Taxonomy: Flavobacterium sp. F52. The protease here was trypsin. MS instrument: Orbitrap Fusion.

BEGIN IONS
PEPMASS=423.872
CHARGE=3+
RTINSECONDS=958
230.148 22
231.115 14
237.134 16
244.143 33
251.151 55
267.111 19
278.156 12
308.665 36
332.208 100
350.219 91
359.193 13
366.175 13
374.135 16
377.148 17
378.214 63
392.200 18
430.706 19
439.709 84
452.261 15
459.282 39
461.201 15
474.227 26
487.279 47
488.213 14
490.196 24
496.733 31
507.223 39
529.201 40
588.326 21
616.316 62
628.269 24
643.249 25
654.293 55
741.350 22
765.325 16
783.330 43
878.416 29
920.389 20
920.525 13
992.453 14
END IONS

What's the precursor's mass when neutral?
That works out to 1268.594 Da: (m/z − 1.00728) × 3.

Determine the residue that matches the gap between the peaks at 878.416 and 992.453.
The peaks are 114.037 apart, matching asparagine (N) with residue mass 114.043.

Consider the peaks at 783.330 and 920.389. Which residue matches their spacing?
Observed 137.059, residue mass 137.059, matched to histidine (H).

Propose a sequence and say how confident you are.
HLVHEFDNMK - secure

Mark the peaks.
332.21: b3-H2O
350.22: b3
439.71: b7²⁺
616.32: b5
251.15: b2
654.29: y5
487.28: b4
783.33: y6
529.20: internal HEFD
507.22: y4
459.28: a4
308.67: b5²⁺
244.14: b4²⁺
496.73: b8²⁺
878.42: b7
490.20: y4-NH3
588.33: a5
920.39: y7
267.11: internal HE
430.71: b7-H2O²⁺
392.20: y3
377.15: internal FDN
237.13: internal VH
765.33: y6-H2O
992.45: b8
488.21: b8-NH3²⁺
366.18: internal VHE
278.16: y2

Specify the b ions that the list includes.
b2, b3, b4, b5, b7 and b8.